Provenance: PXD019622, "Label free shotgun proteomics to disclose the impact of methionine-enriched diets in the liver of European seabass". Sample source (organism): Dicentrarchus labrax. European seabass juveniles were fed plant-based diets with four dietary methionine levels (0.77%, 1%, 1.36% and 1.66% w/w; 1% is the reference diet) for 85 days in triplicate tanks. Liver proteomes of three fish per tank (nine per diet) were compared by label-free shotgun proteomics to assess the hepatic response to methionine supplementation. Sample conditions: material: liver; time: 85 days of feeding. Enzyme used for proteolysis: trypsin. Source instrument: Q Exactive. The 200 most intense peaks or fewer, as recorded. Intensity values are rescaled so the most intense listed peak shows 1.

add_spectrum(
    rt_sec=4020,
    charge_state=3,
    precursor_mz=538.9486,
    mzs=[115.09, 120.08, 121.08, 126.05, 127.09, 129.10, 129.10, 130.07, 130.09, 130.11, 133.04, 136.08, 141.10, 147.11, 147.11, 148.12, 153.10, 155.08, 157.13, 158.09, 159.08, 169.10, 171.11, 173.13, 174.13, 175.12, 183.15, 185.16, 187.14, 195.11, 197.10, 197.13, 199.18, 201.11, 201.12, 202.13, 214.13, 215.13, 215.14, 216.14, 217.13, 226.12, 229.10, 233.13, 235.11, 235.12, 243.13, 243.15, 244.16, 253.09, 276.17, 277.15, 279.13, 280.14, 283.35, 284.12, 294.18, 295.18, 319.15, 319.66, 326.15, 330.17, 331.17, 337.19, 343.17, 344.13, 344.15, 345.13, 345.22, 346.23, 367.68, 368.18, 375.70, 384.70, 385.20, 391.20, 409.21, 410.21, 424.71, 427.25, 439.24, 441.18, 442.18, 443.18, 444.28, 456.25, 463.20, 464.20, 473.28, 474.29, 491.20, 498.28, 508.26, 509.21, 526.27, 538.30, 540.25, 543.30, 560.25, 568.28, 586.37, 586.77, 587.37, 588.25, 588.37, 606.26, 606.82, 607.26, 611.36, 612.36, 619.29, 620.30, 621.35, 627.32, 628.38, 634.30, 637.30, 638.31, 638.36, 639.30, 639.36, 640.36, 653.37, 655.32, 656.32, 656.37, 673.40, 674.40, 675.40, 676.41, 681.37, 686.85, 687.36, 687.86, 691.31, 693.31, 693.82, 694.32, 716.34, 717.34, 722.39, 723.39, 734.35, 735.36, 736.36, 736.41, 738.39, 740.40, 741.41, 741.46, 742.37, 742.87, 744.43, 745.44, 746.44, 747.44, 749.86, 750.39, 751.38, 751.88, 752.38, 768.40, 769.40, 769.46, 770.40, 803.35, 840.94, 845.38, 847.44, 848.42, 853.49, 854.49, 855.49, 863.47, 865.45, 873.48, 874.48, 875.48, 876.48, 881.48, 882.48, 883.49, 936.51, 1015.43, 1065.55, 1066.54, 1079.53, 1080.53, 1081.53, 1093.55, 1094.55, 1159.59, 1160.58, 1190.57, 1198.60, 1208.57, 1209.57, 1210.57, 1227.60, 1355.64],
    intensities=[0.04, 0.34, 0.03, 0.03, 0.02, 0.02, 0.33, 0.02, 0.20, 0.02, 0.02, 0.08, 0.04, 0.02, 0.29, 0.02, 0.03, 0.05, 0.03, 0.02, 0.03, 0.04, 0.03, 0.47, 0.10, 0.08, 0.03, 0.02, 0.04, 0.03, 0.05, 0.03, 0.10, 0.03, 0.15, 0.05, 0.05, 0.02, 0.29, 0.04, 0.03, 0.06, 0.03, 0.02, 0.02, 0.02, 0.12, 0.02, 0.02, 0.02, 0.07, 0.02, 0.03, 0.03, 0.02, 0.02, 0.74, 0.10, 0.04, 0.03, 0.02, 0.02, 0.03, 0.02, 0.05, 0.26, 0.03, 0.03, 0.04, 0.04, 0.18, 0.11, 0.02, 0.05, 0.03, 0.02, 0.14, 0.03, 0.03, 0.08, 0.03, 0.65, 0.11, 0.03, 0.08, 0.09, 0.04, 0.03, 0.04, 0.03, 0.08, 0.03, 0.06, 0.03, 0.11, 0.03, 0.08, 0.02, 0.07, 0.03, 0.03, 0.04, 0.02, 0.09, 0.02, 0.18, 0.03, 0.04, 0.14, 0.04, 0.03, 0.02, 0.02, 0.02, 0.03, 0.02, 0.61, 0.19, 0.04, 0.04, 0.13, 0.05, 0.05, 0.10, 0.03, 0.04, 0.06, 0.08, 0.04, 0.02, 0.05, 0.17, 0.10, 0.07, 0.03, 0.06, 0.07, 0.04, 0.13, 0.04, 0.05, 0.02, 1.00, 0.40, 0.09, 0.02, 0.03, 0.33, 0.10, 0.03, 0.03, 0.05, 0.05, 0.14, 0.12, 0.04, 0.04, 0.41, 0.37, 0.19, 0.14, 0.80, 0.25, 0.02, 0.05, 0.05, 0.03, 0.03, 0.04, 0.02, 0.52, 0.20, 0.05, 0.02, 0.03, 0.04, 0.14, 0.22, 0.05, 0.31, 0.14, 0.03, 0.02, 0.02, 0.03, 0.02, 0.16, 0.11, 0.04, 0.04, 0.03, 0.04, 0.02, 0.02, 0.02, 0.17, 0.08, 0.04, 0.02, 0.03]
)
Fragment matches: 120.08 imm F, 121.08 imm F 13C, 127.09 int(PG-28), 129.10 y1-18, 130.09 y1-17, 130.11 y1-18 13C, 147.11 y1, 148.12 y1 13C, 155.08 int(PG), 159.08 int(AS), 173.13 int(SL-28), 174.13 int(SL-28) 13C, 195.11 int(PP), 201.11 int(PM-28), 201.12 int(SL), 202.13 int(SL) 13C, 214.13 int(GR), 215.14 a2, 216.14 a2 13C, 226.12 int(PGA), 229.10 int(PM), 243.13 b2, 276.17 y2-18, 294.18 y2, 295.18 y2 13C, 319.15 y5^2+, 319.66 y5^2+ 13C, 326.15 int(PPM), 343.17 int(EGR), 344.13 int(PMD), 345.13 int(PMD) 13C, 367.68 y6^2+, 368.18 y6^2+ 13C, 375.70 b8-18^2+, 384.70 b8^2+, 385.20 b8^2+ 13C, 391.20 y3-18, 409.21 y3, 410.21 y3 13C, 439.24 int(LPPM), 441.18 int(PPMD), 442.18 int(PPMD) 13C, 456.25 b4, 491.20 int(PMDF), 588.25 int(PPMDF), 619.29 y5-18, 620.30 y5-18 13C, 637.30 y5, 638.31 y5 13C, 653.37 a7, 681.37 b7, 686.85 y13^2+, 687.36 y13^2+ 13C, 687.86 y13^2+ 13C2, 716.34 y6-18, 717.34 y6-18 13C, 734.35 y6, 735.36 y6 13C, 736.36 y6 13C2, 740.40 a8, 741.41 a8 13C, 742.37 y14-18^2+, 742.87 y14-18^2+ 13C, 750.39 b8-18, 751.38 y14^2+, 751.88 y14^2+ 13C, 752.38 y14^2+ 13C2, 768.40 b8, 769.40 b8 13C, 770.40 b8 13C2, 847.44 y7, 853.49 a9, 854.49 a9 13C, 855.49 a9 13C2, 863.47 b9-18, 881.48 b9, 882.48 b9 13C, 883.49 b9 13C2, 1159.59 y11
Candidate: IEGRPGASLPPMDFK
Estimated confidence: confident
Not ruled out: none found
Mods: none
Calculated mass: 1613.8236 Da
Precursor mass error: +0.3 ppm
Share of listed intensity explained: 70%
Taxon: Dicentrarchus labrax
Observed mass: 1613.824 Da